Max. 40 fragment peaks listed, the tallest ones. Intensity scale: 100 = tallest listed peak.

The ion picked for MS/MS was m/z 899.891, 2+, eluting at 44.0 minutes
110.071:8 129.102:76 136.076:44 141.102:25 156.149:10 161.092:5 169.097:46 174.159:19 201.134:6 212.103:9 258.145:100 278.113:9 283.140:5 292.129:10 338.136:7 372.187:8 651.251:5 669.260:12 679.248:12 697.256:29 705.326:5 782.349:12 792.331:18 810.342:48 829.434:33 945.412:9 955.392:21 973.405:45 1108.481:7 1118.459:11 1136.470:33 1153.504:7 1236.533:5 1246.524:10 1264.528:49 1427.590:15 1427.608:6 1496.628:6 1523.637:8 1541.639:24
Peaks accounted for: 161.092 y2 +AA | 258.145 y3 +P | 372.187 y4 +N | 697.256 b5 | 810.342 b6 +L | 973.405 b7 +Y | 1136.470 b8 +Y | 1264.528 b9 +Q | 1427.590 b10 +Y | 1541.639 b11 +N | 679.248 b5-H2O | 792.331 b6-H2O | 955.392 b7-H2O | 1118.459 b8-H2O | 1246.524 b9-H2O | 669.260 a5 | 782.349 a6 | 945.412 a7 | 1108.481 a8 | 1236.533 a9 | 141.102 internal PA-CO | 169.097 internal PA | 212.103 internal NP | 278.113 internal YN | 283.140 internal NPA | 292.129 internal YQ | 110.071 immonium H | 136.076 immonium Y
ID: EEDWHLYYQYNPAA (99%)
Mods: none; Formula: C84H107N19O26; Monoisotopic mass: 1797.7635 Da; Order taken from the database: E1-H5

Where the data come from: Proteins were subjected to digestion with trypsin.